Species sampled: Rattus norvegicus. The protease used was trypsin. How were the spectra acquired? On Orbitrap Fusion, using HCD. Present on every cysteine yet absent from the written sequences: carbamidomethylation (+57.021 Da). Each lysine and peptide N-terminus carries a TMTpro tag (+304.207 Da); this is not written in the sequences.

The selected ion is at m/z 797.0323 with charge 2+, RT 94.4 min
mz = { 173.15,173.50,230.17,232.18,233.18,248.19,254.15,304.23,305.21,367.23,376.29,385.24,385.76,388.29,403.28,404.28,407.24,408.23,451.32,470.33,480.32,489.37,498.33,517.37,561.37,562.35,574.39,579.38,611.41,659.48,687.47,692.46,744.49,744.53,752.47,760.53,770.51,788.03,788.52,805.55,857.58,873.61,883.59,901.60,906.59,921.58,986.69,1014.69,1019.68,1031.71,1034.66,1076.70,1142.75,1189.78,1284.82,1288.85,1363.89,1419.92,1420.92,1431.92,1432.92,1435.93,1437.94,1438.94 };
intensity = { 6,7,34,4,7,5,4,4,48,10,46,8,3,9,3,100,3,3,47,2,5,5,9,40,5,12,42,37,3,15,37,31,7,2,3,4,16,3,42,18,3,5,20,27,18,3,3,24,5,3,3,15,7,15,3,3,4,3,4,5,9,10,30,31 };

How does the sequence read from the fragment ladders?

The 2+ precursor ion, m/z 797.0323, has neutral mass 1592.050 Da.

The y series goes from the C-terminus, and its starting value is water plus a proton (19.018):
y1 451.32: +432.30 = K(+304.21)
y2 579.38: +128.06 = Q
y3 692.46: +113.08 = L/I
y4 805.55: +113.09 = L/I
y5 906.59: +101.04 = T
y6 1019.68: +113.09 = L/I
y7 1076.70: +57.02 = G
y8 1189.78: +113.08 = L/I
MH+ exceeds the last y ion by 403.28, corresponding to V with the terminal +304.21

b ions in order from the N-terminus, measured from a proton (1.007):
b1 404.28: +403.27 = V with the terminal +304.21
b2 517.37: +113.09 = L/I
b3 574.39: +57.02 = G
b4 687.47: +113.08 = L/I
b5 788.52: +101.05 = T
b6 901.60: +113.08 = L/I
b7 1014.69: +113.09 = L/I
b8 1142.75: +128.06 = Q
The whole peptide (MH+ - H2O) lies 432.30 above the last b ion, matching K(+304.21)

We match the spectrum to VLGLTLLQK, calculated mass 1592.052 Da. The mass differences alone cannot distinguish L from I.

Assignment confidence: 99%
Fragment ions: 305.21 [whole tag]; 376.29 [a1]; 385.24 [LGLT internal]; 403.28 [y4 2+]; 404.28 [b1]; 451.32 [y1]; 489.37 [a2]; 517.37 [b2]; 561.37 [y2-H2O]; 562.35 [y2-NH3]; 574.39 [b3]; 579.38 [y2]; 659.48 [a4]; 687.47 [b4]; 692.46 [y3]; 760.53 [a5]; 770.51 [b5-H2O]; 788.03 [p-H2O 2+]; 788.52 [b5]; 805.55 [y4]; 873.61 [a6]; 883.59 [b6-H2O]; 901.60 [b6]; 906.59 [y5]; 986.69 [a7]; 1014.69 [b7]; 1019.68 [y6]; 1076.70 [y7]; 1142.75 [b8]; 1189.78 [y8]